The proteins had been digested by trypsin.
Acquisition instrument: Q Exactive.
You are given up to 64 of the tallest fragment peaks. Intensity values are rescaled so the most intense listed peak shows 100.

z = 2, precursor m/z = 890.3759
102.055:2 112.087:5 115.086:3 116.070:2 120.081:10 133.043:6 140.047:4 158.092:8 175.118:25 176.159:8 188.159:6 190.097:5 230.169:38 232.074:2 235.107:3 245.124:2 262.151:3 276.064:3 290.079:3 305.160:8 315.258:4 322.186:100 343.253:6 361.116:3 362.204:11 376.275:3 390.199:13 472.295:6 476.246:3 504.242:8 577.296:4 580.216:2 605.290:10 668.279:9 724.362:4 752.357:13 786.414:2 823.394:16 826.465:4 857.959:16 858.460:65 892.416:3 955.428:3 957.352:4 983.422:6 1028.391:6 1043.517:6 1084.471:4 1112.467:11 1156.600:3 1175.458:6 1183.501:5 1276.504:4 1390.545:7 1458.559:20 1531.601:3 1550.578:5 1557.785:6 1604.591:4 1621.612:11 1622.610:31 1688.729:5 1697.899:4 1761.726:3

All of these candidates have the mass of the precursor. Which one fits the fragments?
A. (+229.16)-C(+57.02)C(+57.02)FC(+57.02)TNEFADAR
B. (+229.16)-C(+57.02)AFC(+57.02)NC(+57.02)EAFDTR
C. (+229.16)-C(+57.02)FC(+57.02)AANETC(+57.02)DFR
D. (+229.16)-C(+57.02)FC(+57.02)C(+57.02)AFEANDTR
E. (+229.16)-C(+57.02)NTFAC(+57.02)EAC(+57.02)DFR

(+229.16)-C(+57.02)NTFAC(+57.02)EAC(+57.02)DFR, candidate E. Matched b and y ion counts: 3 for A, 3 for B, 6 for C, 3 for D and 17 for E.

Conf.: 99%
Ions assigned: 102.06 imm. E; 112.09 imm. R-NH3; 120.08 imm. F; 133.04 imm. C(cam); 158.09 y1-NH3; 175.12 y1; 230.17 whole tag; 232.07 internal AC(+57.02); 276.06 internal C(+57.02)D; 290.08 internal C(+57.02)E; 305.16 y2-NH3; 322.19 y2; 361.12 internal AC(+57.02)E; 362.20 a1; 390.20 b1; 476.25 a2; 504.24 b2; 577.30 a3; 580.22 y4-NH3; 605.29 b3; 668.28 y5; 724.36 a4; 752.36 b4; 823.39 b5; 955.43 a6; 957.35 y7; 983.42 b6; 1028.39 y8; 1084.47 a7; 1112.47 b7; 1175.46 y9; 1183.50 b8; 1276.50 y10; 1390.55 y11; 1458.56 b10